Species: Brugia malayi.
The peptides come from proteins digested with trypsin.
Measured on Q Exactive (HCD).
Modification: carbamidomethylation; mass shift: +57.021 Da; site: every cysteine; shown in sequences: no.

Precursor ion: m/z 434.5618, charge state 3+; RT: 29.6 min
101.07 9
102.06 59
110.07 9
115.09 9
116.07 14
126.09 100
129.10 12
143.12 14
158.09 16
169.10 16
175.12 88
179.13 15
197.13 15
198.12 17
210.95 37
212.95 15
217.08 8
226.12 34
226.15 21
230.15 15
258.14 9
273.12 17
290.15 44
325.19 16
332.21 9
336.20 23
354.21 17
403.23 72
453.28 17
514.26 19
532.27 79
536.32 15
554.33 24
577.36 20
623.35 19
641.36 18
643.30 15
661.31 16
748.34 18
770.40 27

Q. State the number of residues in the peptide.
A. Residue count: 11.

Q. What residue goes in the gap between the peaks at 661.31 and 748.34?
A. The gap comes to 87.03. The residue that fits is serine (S), residue mass 87.03.

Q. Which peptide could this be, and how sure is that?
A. KPQVTSEELDR, near certain

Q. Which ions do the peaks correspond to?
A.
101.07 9 immonium Q
102.06 59 immonium E
110.07 9 unknown
115.09 9 unknown
116.07 14 unknown
126.09 100 unknown
129.10 12 unknown
143.12 14 unknown
158.09 16 y1-NH3
169.10 16 b3-NH3++
175.12 88 y1
179.13 15 unknown
197.13 15 unknown
198.12 17 internal PQ-CO
210.95 37 unknown
212.95 15 unknown
217.08 8 internal SE
226.12 34 internal PQ
226.15 21 b2
230.15 15 unknown
258.14 9 unknown
273.12 17 y2-NH3
290.15 44 y2
325.19 16 internal PQV
332.21 9 unknown
336.20 23 b3-H2O
354.21 17 b3
403.23 72 y3
453.28 17 b4
514.26 19 y4-H2O
532.27 79 y4
536.32 15 b5-H2O
554.33 24 b5
577.36 20 unknown
623.35 19 b6-H2O
641.36 18 b6
643.30 15 y5-H2O
661.31 16 y5
748.34 18 y6
770.40 27 b7

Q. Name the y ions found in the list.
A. y1, y2, y3, y4, y5 and y6.